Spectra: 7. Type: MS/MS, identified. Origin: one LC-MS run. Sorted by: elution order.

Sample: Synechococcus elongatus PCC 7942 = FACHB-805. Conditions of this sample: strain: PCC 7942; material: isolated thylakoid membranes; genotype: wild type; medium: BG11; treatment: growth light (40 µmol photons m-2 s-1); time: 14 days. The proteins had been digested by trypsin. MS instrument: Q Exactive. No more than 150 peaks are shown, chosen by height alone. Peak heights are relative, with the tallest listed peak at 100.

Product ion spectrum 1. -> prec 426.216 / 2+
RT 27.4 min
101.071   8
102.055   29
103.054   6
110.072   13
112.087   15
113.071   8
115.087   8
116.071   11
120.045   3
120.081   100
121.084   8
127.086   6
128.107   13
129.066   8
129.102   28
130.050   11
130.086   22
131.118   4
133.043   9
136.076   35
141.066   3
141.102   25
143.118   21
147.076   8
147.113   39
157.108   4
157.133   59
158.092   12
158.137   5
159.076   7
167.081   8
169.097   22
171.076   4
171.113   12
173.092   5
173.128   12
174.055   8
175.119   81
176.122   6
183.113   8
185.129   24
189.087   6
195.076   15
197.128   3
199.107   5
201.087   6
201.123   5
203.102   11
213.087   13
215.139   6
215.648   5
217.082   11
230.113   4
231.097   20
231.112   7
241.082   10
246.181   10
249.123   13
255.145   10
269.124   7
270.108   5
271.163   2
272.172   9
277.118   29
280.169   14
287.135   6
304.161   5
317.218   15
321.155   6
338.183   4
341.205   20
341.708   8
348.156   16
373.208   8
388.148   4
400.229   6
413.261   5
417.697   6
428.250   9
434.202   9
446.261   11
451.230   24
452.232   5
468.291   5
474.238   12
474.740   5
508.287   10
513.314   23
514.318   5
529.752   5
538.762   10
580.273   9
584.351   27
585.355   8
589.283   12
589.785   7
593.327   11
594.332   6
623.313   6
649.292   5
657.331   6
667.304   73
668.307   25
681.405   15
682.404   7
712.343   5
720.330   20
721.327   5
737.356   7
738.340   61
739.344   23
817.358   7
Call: IASEFER (99%)
Backbone bonds with an ion: 6 of 6
Residues whose order the peaks leave open: none
Peak labels: {"102.055": "imm(E)", "112.087": "imm(R-NH3)", "120.081": "imm(F)", "121.084": "imm(F) iso1", "157.108": "y1-H2O", "157.133": "a2", "158.092": "y1-NH3", "158.137": "a2 iso1", "175.119": "y1", "176.122": "y1 iso1", "185.129": "b2", "287.135": "y2-NH3", "304.161": "y2", "434.202": "y3-NH3", "451.230": "y3", "452.232": "y3 iso1", "580.273": "y4", "649.292": "y5-H2O", "667.304": "y5", "668.307": "y5 iso1", "720.330": "y6-H2O", "721.327": "y6-H2O iso1", "738.340": "y6", "739.344": "y6 iso1"}

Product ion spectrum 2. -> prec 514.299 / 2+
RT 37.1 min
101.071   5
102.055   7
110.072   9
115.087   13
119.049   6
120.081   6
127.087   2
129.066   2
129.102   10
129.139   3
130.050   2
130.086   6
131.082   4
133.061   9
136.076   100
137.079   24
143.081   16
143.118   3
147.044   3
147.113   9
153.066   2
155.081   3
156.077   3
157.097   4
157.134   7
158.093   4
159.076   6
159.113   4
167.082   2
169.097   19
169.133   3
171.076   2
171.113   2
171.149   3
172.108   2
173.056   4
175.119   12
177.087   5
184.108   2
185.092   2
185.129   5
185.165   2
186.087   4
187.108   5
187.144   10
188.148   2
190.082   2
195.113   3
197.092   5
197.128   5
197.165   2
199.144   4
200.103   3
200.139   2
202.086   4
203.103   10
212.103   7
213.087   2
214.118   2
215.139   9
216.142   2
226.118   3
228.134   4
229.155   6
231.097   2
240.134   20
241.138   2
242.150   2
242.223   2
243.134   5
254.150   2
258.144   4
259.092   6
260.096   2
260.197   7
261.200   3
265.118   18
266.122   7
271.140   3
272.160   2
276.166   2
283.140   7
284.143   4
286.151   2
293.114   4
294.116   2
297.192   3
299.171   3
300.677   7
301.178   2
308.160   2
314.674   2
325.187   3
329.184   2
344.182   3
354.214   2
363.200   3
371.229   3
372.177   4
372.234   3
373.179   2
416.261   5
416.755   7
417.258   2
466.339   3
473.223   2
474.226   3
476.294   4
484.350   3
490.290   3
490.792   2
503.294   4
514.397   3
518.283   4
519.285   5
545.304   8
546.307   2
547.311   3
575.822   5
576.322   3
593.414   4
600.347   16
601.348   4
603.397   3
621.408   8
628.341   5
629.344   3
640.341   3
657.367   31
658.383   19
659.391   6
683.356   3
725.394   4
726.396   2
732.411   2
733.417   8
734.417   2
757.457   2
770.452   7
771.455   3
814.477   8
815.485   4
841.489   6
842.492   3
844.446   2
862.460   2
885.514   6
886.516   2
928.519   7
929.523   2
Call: AAAGVLEIQR (90%)
Backbone bonds with an ion: 7 of 9
Residues whose order the peaks leave open: I8-Q9
Peak labels: {"101.071": "imm(Q)", "102.055": "imm(E)", "115.087": "a2", "143.081": "b2", "158.093": "y1-NH3", "175.119": "y1", "214.118": "b3", "271.140": "b4", "286.151": "y2-NH3", "416.261": "y3", "545.304": "y4", "546.307": "y4 iso1", "658.383": "y5", "659.391": "y5 iso1", "757.457": "y6", "814.477": "y7", "815.485": "y7 iso1", "885.514": "y8", "886.516": "y8 iso1"}

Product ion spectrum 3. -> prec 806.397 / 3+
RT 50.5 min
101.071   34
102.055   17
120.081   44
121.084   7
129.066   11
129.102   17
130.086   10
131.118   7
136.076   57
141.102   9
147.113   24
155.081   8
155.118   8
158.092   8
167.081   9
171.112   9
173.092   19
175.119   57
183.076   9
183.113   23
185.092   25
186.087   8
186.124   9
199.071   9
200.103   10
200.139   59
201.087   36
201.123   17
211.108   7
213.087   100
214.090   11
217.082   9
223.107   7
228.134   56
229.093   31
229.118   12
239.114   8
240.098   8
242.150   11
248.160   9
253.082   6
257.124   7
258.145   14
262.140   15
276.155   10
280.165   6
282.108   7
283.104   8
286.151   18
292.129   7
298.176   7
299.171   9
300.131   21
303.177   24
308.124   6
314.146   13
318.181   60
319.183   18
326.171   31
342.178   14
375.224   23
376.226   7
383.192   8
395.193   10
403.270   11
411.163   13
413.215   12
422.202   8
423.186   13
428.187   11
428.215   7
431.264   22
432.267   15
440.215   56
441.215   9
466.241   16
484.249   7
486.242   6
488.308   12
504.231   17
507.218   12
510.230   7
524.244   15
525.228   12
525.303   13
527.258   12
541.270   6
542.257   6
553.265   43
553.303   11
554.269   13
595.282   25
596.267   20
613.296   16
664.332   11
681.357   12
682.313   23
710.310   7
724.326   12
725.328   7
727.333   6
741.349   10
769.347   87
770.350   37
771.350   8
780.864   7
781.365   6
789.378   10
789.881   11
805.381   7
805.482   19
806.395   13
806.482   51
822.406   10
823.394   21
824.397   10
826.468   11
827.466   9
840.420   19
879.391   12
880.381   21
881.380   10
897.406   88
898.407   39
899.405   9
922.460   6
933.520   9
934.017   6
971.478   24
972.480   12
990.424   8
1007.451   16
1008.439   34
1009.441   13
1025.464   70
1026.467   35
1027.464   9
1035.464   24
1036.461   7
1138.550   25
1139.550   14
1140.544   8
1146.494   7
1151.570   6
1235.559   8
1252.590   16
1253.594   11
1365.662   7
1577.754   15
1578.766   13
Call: EAINNAQVPDLNLQQSESYQR (99%)
Backbone bonds with an ion: 16 of 20
Residues whose order the peaks leave open: E1-A2, I3-N4, P9-D10, E17-S18
Peak labels: {"101.071": "imm(Q)", "102.055": "a1", "136.076": "imm(Y)", "158.092": "y1-NH3", "173.092": "a2", "175.119": "y1", "183.076": "b2-H2O", "185.092": "internal-PD-CO", "186.087": "internal-NA", "199.071": "internal-SE-H2O", "200.103": "internal-AQ", "200.139": "internal-IN-CO", "201.087": "b2", "201.123": "internal-DL-CO", "213.087": "internal-PD", "214.090": "internal-PD iso1", "217.082": "internal-SE", "228.134": "internal-IN", "229.093": "internal-NN", "229.118": "internal-DL", "242.150": "internal-LQ", "257.124": "internal-QQ", "286.151": "y2-NH3", "292.129": "internal-YQ", "299.171": "internal-AIN", "300.131": "internal-NNA", "303.177": "y2", "314.146": "internal-NAQ", "326.171": "internal-PDL", "342.178": "internal-INN", "413.215": "internal-AINN", "428.187": "internal-NNAQ", "428.215": "b4", "440.215": "internal-QVPD", "441.215": "internal-QVPD iso1", "466.241": "y3", "484.249": "internal-NLQQ", "504.231": "y8-H2O²⁺", "524.244": "b5-H2O", "525.228": "b5-NH3", "542.257": "b5", "595.282": "b6-H2O", "596.267": "b6-NH3", "613.296": "b6", "681.357": "internal-PDLNLQ", "682.313": "y5", "724.326": "b7-NH3", "725.328": "b7-NH3 iso1", "741.349": "b7", "769.347": "y6", "770.350": "y6 iso1", "771.350": "y6 iso2", "780.864": "y13-NH3²⁺", "781.365": "y13-NH3²⁺ iso1", "789.378": "y13²⁺", "789.881": "y13²⁺ iso1", "806.395": "parent³⁺", "822.406": "b8-H2O", "823.394": "b8-NH3", "824.397": "b8-NH3 iso1", "840.420": "b8", "879.391": "y7-H2O", "880.381": "y7-NH3", "881.380": "y7-NH3 iso1", "897.406": "y7", "898.407": "y7 iso1", "899.405": "y7 iso2", "1007.451": "y8-H2O", "1008.439": "y8-NH3", "1009.441": "y8-NH3 iso1", "1025.464": "y8", "1026.467": "y8 iso1", "1027.464": "y8 iso2", "1035.464": "b10-NH3", "1036.461": "b10-NH3 iso1", "1138.550": "y9", "1139.550": "y9 iso1", "1140.544": "y9 iso2", "1235.559": "y10-NH3", "1252.590": "y10", "1253.594": "y10 iso1", "1365.662": "y11", "1577.754": "y13", "1578.766": "y13 iso1"}

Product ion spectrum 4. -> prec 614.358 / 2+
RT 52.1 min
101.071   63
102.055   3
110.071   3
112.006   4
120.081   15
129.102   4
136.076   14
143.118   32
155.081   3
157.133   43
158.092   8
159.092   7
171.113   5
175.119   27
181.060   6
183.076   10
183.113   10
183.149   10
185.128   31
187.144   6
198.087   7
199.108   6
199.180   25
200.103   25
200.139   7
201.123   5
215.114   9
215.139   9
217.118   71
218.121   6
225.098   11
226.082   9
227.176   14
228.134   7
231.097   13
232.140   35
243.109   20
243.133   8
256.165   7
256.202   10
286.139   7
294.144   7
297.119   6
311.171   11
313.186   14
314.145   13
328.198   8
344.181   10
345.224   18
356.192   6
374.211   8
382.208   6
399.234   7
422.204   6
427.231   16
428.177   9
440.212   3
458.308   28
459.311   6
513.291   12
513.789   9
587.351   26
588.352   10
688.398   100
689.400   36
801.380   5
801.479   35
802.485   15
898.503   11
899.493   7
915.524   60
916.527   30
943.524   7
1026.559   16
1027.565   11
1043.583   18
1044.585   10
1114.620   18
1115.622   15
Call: IAQNITELIGR (99%)
Backbone bonds with an ion: 10 of 10
Residues whose order the peaks leave open: none
Peak labels: {"101.071": "imm(Q)", "102.055": "imm(E)", "143.118": "internal-IG-CO", "157.133": "a2", "158.092": "y1-NH3", "171.113": "internal-IG", "175.119": "y1", "185.128": "b2", "187.144": "internal-IT-CO", "199.180": "internal-LI-CO", "200.103": "internal-AQ", "200.139": "internal-NI-CO", "215.114": "y2-NH3", "215.139": "internal-IT", "227.176": "internal-LI", "228.134": "internal-NI", "231.097": "internal-TE", "232.140": "y2", "243.109": "internal-QN", "243.133": "internal-EL", "313.186": "b3", "314.145": "internal-AQN", "328.198": "y3-NH3", "344.181": "internal-ITE", "345.224": "y3", "356.192": "internal-QNI", "399.234": "a4", "427.231": "b4", "458.308": "y4", "459.311": "y4 iso1", "513.291": "y9-H2O²⁺", "513.789": "y9-H2O²⁺ iso1", "587.351": "y5", "588.352": "y5 iso1", "688.398": "y6", "689.400": "y6 iso1", "801.479": "y7", "802.485": "y7 iso1", "898.503": "y8-NH3", "915.524": "y8", "916.527": "y8 iso1", "1026.559": "y9-NH3", "1027.565": "y9-NH3 iso1", "1043.583": "y9", "1044.585": "y9 iso1", "1114.620": "y10", "1115.622": "y10 iso1"}

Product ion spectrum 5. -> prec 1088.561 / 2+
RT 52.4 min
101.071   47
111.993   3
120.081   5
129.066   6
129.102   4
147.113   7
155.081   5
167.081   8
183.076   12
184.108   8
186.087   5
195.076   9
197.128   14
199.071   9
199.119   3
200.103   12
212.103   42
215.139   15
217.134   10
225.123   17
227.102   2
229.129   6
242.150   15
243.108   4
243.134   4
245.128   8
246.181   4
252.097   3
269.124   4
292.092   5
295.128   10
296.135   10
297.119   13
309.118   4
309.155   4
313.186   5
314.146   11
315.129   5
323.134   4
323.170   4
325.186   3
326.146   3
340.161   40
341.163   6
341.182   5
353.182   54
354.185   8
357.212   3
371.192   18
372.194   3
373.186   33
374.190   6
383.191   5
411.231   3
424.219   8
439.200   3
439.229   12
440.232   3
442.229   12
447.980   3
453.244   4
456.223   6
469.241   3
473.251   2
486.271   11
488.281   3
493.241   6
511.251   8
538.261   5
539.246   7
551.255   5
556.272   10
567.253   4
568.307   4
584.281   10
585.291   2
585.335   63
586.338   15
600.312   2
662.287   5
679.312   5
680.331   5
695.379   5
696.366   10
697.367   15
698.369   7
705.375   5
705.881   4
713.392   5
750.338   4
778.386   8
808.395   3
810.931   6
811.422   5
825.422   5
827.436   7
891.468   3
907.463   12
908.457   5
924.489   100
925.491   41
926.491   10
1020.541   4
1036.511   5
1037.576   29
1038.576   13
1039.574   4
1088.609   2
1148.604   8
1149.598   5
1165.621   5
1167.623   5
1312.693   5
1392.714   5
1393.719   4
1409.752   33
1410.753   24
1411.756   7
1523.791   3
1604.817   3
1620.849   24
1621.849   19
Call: ELQANPNPFQLPNQPNQVK (99%)
Backbone bonds with an ion: 16 of 18
Residues whose order the peaks leave open: E1-L2, N16-Q17
Peak labels: {"101.071": "imm(Q)", "120.081": "imm(F)", "129.102": "y1-H2O", "147.113": "y1", "184.108": "internal-NP-CO", "186.087": "internal-AN", "200.103": "internal-QA", "212.103": "internal-NP", "215.139": "a2", "217.134": "internal-PF-CO", "225.123": "b2-H2O", "242.150": "internal-LQ", "243.108": "internal-NQ", "243.134": "b2", "245.128": "internal-PF", "246.181": "y2", "309.155": "internal-PNP", "313.186": "internal-LQA", "314.146": "internal-QAN", "325.186": "internal-LPN", "326.146": "internal-NPN", "340.161": "internal-PNQ", "341.163": "internal-PNQ iso1", "353.182": "b3-H2O", "354.185": "b3-H2O iso1", "357.212": "y3-NH3", "371.192": "b3", "372.194": "b3 iso1", "373.186": "internal-PFQ", "374.190": "internal-PFQ iso1", "424.219": "b4-H2O", "439.229": "internal-PNQV", "440.232": "internal-PNQV iso1", "442.229": "b4", "453.244": "internal-QLPN", "456.223": "internal-PNPF", "486.271": "internal-PFQL", "488.281": "y4", "538.261": "b5-H2O", "539.246": "b5-NH3", "551.255": "internal-PNQPN", "556.272": "b5", "568.307": "y5-NH3", "584.281": "internal-PNPFQ", "585.335": "y5", "586.338": "y5 iso1", "679.312": "internal-PNQPNQ", "696.366": "y6-NH3", "697.367": "internal-PNPFQL", "698.369": "internal-PNPFQL iso1", "705.375": "y12²⁺", "705.881": "y12²⁺ iso1", "713.392": "y6", "750.338": "b7-NH3", "810.931": "y14²⁺", "827.436": "y7", "907.463": "y8-NH3", "924.489": "y8", "925.491": "y8 iso1", "926.491": "y8 iso2", "1020.541": "y9-NH3", "1037.576": "y9", "1038.576": "y9 iso1", "1039.574": "y9 iso2", "1148.604": "y10-NH3", "1149.598": "y10-NH3 iso1", "1165.621": "y10", "1312.693": "y11", "1392.714": "y12-NH3", "1393.719": "y12-NH3 iso1", "1409.752": "y12", "1410.753": "y12 iso1", "1411.756": "y12 iso2", "1523.791": "y13", "1620.849": "y14", "1621.849": "y14 iso1"}

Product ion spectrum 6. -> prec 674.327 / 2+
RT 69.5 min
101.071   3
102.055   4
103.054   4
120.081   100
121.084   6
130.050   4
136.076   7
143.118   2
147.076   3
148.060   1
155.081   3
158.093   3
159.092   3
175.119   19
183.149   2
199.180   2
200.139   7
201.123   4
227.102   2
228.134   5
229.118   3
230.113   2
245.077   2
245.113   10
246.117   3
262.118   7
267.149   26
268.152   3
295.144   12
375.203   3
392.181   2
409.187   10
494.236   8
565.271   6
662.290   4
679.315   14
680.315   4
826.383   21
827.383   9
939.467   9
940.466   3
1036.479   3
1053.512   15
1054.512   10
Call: FFNLFNAGFDR (99%)
Backbone bonds with an ion: 7 of 10
Residues whose order the peaks leave open: G8-D10
Peak labels: {"120.081": "imm(F)", "121.084": "imm(F) iso1", "158.093": "y1-NH3", "175.119": "y1", "200.139": "internal-NL-CO", "228.134": "internal-NL", "262.118": "internal-FN", "267.149": "a2", "268.152": "a2 iso1", "295.144": "b2", "375.203": "internal-FNL", "409.187": "b3", "494.236": "y4", "565.271": "y5", "662.290": "y6-NH3", "679.315": "y6", "680.315": "y6 iso1", "826.383": "y7", "827.383": "y7 iso1", "939.467": "y8", "940.466": "y8 iso1", "1036.479": "y9-NH3", "1053.512": "y9", "1054.512": "y9 iso1"}

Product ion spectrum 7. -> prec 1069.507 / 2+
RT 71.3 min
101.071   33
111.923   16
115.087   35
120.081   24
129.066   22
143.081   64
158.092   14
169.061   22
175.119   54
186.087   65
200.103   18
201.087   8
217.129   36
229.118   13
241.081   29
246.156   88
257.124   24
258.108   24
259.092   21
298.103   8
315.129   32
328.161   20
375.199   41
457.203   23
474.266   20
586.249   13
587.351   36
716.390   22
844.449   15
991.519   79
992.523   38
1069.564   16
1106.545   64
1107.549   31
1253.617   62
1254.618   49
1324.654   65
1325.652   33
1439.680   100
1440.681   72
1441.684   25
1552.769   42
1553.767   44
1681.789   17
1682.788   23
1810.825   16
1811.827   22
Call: AAGQEELDAFDFQELVEAR (99%)
Backbone bonds with an ion: 17 of 18
Residues whose order the peaks leave open: none
Peak labels: {"101.071": "imm(Q)", "115.087": "a2", "120.081": "imm(F)", "129.066": "internal-AG", "143.081": "b2", "158.092": "y1-NH3", "175.119": "y1", "186.087": "internal-GQ", "200.103": "b3", "201.087": "internal-EA", "229.118": "internal-LD", "241.081": "internal-EE-H2O", "246.156": "y2", "257.124": "internal-AGQ", "258.108": "internal-QE", "259.092": "internal-EE", "315.129": "internal-GQE", "328.161": "b4", "375.199": "y3", "457.203": "b5", "474.266": "y4", "586.249": "b6", "587.351": "y5", "716.390": "y6", "844.449": "y7", "991.519": "y8", "992.523": "y8 iso1", "1106.545": "y9", "1107.549": "y9 iso1", "1253.617": "y10", "1254.618": "y10 iso1", "1324.654": "y11", "1325.652": "y11 iso1", "1439.680": "y12", "1440.681": "y12 iso1", "1441.684": "y12 iso2", "1552.769": "y13", "1553.767": "y13 iso1", "1681.789": "y14", "1682.788": "y14 iso1"}